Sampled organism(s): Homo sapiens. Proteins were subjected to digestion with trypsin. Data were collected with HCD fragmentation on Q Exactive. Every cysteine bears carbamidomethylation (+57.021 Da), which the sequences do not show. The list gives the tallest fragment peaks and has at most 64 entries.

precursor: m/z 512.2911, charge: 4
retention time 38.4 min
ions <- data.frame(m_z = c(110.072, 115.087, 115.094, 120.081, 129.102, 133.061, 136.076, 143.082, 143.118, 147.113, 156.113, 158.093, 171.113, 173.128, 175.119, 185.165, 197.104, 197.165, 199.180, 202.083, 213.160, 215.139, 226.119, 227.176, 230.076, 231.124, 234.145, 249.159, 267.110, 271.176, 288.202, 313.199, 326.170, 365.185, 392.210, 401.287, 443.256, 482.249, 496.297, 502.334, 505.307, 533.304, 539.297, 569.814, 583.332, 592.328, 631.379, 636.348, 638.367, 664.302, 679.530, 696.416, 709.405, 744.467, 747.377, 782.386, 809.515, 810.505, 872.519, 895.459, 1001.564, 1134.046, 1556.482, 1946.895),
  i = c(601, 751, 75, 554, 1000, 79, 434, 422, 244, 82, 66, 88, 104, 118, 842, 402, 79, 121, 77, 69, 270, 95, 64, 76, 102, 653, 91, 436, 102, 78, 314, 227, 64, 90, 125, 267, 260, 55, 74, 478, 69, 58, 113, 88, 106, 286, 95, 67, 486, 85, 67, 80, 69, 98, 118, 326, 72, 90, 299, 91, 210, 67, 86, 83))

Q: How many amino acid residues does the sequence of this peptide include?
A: Its length is 19 residues.

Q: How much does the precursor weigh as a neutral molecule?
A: 2045.135 Da [(m/z − 1.00728) × 4].

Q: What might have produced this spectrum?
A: AAVGRPLDKHEGALETLLR (firm)

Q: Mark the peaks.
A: 175.119 -> y1, 115.087 -> a2, 110.072 -> Imm-H, 502.334 -> y4, 143.082 -> b2, 288.202 -> y2, 872.519 -> y8, 401.287 -> y3, 313.199 -> internal VGR, 1001.564 -> y9, 583.332 -> y15(3+), 744.467 -> y6, 631.379 -> y5, 569.814 -> y10(2+), 158.093 -> y1-17, 271.176 -> y2-17, 326.170 -> internal PLD

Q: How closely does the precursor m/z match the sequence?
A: theoretical_mz=512.2918; error=-1.4 ppm.

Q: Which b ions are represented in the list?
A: b2.